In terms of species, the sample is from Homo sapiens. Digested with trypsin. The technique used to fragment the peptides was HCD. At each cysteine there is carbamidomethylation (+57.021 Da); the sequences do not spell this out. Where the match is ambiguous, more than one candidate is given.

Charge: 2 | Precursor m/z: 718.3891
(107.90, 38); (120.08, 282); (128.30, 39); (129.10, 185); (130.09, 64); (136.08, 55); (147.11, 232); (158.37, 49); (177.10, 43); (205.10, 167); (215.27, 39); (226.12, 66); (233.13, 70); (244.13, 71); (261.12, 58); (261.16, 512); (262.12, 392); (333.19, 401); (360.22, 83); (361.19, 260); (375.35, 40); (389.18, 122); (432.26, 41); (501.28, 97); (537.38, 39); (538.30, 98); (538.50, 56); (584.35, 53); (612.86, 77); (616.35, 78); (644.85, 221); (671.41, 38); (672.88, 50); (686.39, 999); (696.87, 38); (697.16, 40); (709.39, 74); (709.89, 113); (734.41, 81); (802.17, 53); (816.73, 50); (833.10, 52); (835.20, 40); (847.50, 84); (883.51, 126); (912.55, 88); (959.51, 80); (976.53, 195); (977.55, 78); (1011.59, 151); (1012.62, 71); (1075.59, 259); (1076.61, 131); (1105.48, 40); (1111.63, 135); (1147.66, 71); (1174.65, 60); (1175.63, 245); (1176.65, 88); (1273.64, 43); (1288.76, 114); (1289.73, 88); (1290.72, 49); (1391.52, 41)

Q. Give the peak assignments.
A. y1 = 147.11, y2 = 261.16, y3 = 360.22, y8 = 976.53, y9 = 1075.59, y9^2 = 538.30, y10 = 1174.65, y11^2 = 616.35, y12^2 = 644.85, b2 = 205.10, b3 = 262.12, b4 = 361.19, b11 = 1175.63, y1-H2O = 129.10, y1-NH3 = 130.09, y2-NH3 = 244.13, y9-CH4SO = 1011.59, b11-CH4SO = 1111.63, a2 = 177.10, a4 = 333.19, prec-CH4SO^2 = 686.39, prec-H2O^2 = 709.39, prec-NH3^2 = 709.89, immonium F = 120.08

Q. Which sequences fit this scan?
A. {"FGGVVELRM[Oxidation]AVNK": "99%"}

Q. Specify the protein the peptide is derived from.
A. Ribose-5-phosphate isomerase (RPIA, P49247), residues 233 to 245.

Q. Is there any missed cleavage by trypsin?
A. 1, C-terminal to R8.

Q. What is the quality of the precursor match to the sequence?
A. From the calculated m/z, 718.3899, an error of -1.2 ppm follows.